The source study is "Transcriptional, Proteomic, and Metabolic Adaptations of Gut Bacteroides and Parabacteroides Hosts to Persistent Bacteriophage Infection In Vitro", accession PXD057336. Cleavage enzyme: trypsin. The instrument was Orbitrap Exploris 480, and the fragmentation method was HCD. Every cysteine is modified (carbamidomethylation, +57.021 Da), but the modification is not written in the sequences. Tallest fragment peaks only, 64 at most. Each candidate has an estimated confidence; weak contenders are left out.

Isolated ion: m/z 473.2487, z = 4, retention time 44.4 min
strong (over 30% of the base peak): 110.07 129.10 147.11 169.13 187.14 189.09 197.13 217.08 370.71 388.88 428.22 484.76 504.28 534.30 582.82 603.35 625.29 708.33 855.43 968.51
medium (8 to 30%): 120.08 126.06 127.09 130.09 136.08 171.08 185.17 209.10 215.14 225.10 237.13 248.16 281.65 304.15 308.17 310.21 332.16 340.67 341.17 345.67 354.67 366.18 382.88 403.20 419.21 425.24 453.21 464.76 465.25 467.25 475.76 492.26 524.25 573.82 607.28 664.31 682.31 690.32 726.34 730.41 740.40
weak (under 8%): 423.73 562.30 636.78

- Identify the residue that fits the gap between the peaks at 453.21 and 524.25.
  Peak-to-peak difference 71.04; matches alanine (A), residue mass 71.04.

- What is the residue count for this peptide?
  It has 18 residues.

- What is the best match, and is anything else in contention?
  SEVHATTPVLDHVNAATK - 99%

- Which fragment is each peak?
  388.88: y11(3+) | 484.76: y9(2+) | 169.13: int. PV-CO | 428.22: y8(2+) | 855.43: y8 | 129.10: y1-H2O | 582.82: y11(2+) | 189.09: a2 | 197.13: int. PV | 147.11: y1 | 110.07: imm(H) | 603.35: y6 | 708.33: b7-H2O | 370.71: y7(2+) | 968.51: y9 | 534.30: y10(2+) | 504.28: y5 | 625.29: b6 | 217.08: b2 | 726.34: b7 | 607.28: b6-H2O | 475.76: y9-H2O(2+) | 524.25: b5 | 453.21: b4 | 740.40: y7 | 130.09: y1-NH3 | 419.21: y8-H2O(2+) | 237.13: int. VH | 248.16: y2 | 425.24: int. PVLD | 573.82: y11-H2O(2+) | 354.67: b7-H2O(2+) | 366.18: int. EVH | 465.25: int. VLDH | 310.21: int. PVL | 209.10: int. HA | 304.15: b6-H2O(2+) | 308.17: int. VHA | 403.20: b8-H2O(2+) | 562.30: int. PVLDH